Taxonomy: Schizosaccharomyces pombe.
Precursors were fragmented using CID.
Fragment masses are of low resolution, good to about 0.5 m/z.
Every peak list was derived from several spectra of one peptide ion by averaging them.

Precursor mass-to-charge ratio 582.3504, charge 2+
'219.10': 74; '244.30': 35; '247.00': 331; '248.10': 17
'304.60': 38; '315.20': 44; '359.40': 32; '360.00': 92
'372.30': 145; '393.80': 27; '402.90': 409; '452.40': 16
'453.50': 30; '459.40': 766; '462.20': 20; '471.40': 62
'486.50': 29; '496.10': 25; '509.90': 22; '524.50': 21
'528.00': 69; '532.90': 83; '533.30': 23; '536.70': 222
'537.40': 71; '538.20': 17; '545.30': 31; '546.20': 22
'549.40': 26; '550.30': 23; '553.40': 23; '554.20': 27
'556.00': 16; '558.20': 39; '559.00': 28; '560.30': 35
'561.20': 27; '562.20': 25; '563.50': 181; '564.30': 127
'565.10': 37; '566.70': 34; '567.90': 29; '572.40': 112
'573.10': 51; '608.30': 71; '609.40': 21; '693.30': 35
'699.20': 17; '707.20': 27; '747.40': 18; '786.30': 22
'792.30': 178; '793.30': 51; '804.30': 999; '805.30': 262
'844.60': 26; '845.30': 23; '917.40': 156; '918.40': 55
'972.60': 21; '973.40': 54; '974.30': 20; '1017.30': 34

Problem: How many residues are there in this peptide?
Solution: Peptide length = 11 residues.

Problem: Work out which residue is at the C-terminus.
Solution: Lysine (K).

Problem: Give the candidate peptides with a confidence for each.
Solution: VFLPVHVPGAK (almost certain)

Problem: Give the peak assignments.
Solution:
* 219.10 = a2
* 247.00 = b2
* 360.00 = b3
* 372.30 = y4
* 402.90 = y8++
* 459.40 = y9++
* 532.90 = y10++
* 608.30 = y6
* 609.40 = y6 isotope
* 693.30 = b6
* 707.20 = y7
* 792.30 = b7
* 793.30 = b7 isotope
* 804.30 = y8
* 805.30 = y8 isotope
* 917.40 = y9